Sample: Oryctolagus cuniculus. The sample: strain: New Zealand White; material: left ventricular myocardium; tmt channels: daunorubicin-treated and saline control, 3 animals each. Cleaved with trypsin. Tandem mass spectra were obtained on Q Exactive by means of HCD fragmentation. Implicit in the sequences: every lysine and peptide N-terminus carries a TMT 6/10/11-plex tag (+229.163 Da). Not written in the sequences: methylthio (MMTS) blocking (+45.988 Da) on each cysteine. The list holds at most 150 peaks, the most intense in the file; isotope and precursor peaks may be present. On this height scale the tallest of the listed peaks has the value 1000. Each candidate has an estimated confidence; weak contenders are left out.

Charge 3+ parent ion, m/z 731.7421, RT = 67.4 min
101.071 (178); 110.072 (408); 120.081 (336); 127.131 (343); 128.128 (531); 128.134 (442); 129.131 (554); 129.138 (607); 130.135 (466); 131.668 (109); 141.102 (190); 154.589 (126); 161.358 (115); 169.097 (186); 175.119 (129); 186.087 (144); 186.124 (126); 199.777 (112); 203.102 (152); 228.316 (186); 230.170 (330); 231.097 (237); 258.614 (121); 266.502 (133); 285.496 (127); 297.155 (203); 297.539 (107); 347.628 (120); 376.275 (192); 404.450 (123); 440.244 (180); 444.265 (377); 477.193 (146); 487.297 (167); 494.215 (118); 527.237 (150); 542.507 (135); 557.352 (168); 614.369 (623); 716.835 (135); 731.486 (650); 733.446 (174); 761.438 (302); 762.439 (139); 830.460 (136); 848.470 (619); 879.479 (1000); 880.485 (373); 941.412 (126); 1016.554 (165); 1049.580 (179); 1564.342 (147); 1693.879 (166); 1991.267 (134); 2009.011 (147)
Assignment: VN[Deamidated]LGFSPAQGLPASHAQLR (almost certain)
Modified residues: deamidation on N2; Formula: C95[13C]4H158N27[15N]O28; Calculated monoisotopic mass: 2192.1905 Da; Precursor error: +6.4 ppm; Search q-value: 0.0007; Taxon: Oryctolagus cuniculus
Peak labels:
101.071 → Q immonium
110.072 → H immonium
120.081 → F immonium
127.131 → reporter
128.128 → reporter
128.134 → reporter
129.131 → reporter
129.138 → reporter
130.135 → reporter
141.102 → internal PA-CO
169.097 → internal PA
175.119 → y1
186.087 → internal QG
230.170 → whole tag
297.155 → internal PAQ
440.244 → y8²⁺
444.265 → b2
487.297 → y4
557.352 → b3
614.369 → b4
733.446 → a5
761.438 → b5
762.439 → b5 iso1
830.460 → b6-H2O
848.470 → b6
879.479 → y8
880.485 → y8 iso1
1016.554 → b8
1049.580 → y10